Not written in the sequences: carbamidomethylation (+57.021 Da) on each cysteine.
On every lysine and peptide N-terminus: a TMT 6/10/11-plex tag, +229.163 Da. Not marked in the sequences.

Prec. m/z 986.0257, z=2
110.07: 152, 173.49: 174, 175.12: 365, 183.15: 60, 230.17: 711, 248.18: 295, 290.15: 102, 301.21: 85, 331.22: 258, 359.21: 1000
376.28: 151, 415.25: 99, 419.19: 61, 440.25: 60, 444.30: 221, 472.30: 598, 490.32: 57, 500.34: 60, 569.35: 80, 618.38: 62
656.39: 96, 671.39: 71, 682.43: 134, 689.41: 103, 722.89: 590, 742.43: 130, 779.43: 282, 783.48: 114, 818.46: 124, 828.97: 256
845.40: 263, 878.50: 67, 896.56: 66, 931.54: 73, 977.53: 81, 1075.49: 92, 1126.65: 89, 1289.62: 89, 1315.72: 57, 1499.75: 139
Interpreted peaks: 175.12 -> y1 +R | 290.15 -> y2 +D | 419.19 -> y3 +E | 845.40 -> y7 | 1075.49 -> y9 +TE | 1289.62 -> y11 +TL | 1499.75 -> y13 +PI | 359.21 -> b1 +E | 472.30 -> b2 +L | 569.35 -> b3 +P | 682.43 -> b4 +I | 783.48 -> b5 +T | 896.56 -> b6 +L | 1126.65 -> b8 +TE | 331.22 -> a1 | 444.30 -> a2 | 230.17 -> cleaved tag
Suggested sequence: ELPITLTEPVTEEDR (secure, 99%)
Modified residues: only the fixed ones
Formula: C83[13C]4H144N19[15N]O31
Calculated mass: 1970.0411 Da
Mass error: -2.2 ppm
Cleavages seen: 10 of 14
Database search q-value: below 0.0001
From protein: Reticulon (RTN4, A0A8D1UIZ3)
Residues: 350-364
Observed mass: 1970.037 Da

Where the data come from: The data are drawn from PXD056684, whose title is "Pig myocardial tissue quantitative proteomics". The sample is from Sus scrofa domesticus. Experimental condition: strain: Large White; material: myocardial tissue. The protein sample was treated with trypsin for digestion. The peptide ions were fragmented by HCD; the mass spectrometer was Orbitrap Fusion.